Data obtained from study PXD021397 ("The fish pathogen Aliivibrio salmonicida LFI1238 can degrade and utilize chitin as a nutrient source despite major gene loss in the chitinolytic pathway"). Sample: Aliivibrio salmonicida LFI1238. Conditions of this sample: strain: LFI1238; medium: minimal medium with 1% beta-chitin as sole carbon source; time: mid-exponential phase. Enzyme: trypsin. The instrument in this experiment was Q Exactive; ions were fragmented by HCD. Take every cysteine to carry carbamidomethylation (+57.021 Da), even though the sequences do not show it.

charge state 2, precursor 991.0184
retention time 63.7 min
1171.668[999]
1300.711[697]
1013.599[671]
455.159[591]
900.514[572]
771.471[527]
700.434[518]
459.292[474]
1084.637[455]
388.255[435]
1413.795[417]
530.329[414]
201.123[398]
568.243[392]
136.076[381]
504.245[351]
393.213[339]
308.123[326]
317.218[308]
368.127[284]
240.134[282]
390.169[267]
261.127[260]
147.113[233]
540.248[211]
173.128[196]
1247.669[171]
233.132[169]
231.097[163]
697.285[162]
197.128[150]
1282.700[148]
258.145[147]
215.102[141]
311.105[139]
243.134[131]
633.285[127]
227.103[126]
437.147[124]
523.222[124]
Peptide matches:
* ISGYM[Oxidation]LESALEAGLAAAGLK: 0.99
Chemical formula: C87H145N21O29S; Precursor error: -0.8 ppm; Share of listed intensity explained: 87%; From protein: Phosphoglucosamine mutase (glmM, B6END8); Protein positions: 53-72; Residues whose order the peaks leave open: I1-S2, Y4-M5, G13-L14, G18-L19
Fragment annotation: y13 (1171.668), y14 (1300.711), y11 (1013.599), int. SGYM[Oxidation] (455.159), y10 (900.514), y9 (771.471), y8 (700.434), y5 (459.292), y12 (1084.637), y4 (388.255), y15 (1413.795), y6 (530.329), b2 (201.123), b5 (568.243), immonium Y (136.076), b5-CH4SO (504.245), int. SGY (308.123), y3 (317.218), int. GYM[Oxidation] (368.127), b3-H2O (240.134), int. M[Oxidation]LE (390.169), int. M[Oxidation]L (261.127), y1 (147.113), a5 (540.248), a2 (173.128), int. M[Oxidation]L-CO (233.132), y14-H2O (1282.700), b3 (258.145), int. YM[Oxidation] (311.105), int. LE (243.134)